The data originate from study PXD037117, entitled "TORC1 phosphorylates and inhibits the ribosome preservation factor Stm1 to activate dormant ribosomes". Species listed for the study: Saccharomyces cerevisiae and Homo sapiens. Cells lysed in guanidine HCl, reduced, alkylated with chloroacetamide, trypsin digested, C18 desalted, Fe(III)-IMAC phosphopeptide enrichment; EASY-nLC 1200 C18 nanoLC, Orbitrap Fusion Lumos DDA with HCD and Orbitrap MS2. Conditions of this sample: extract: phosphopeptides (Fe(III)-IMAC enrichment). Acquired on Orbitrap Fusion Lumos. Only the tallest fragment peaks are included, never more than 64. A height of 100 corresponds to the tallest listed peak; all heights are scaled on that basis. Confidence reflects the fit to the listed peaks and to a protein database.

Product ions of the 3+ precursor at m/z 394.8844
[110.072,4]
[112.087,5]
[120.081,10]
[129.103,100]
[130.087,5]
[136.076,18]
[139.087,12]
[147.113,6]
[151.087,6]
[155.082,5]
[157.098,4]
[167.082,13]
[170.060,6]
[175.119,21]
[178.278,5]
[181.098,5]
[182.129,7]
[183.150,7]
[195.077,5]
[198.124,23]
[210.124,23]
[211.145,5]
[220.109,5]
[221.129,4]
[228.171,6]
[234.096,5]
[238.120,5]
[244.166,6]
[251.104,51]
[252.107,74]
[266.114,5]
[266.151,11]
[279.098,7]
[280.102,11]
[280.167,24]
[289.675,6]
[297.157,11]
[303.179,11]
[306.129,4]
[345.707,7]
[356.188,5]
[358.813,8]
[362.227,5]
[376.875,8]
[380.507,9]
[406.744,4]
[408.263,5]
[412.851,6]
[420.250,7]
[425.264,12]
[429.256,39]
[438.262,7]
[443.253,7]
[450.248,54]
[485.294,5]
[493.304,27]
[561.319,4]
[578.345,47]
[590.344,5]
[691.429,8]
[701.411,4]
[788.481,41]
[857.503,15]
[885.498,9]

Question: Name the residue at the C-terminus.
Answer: It is arginine (R).

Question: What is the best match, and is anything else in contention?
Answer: {"VKS[Phospho]PLKFQR": "99%"}

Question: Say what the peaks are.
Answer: 112.09 = R-NH3 immonium; 120.08 = F immonium; 175.12 = y1; 211.15 = b2-NH3; 228.17 = b2; 289.68 = y4 2+; 303.18 = y2; 362.23 = precursor-H3PO4 3+; 429.26 = y7-H3PO4 2+; 450.25 = y3; 493.30 = y8-H3PO4 2+; 561.32 = y4-NH3; 578.35 = y4; 691.43 = y5; 788.48 = y6; 857.50 = y7-H3PO4

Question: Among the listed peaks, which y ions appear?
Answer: y1, y2, y3, y4, y5 and y6.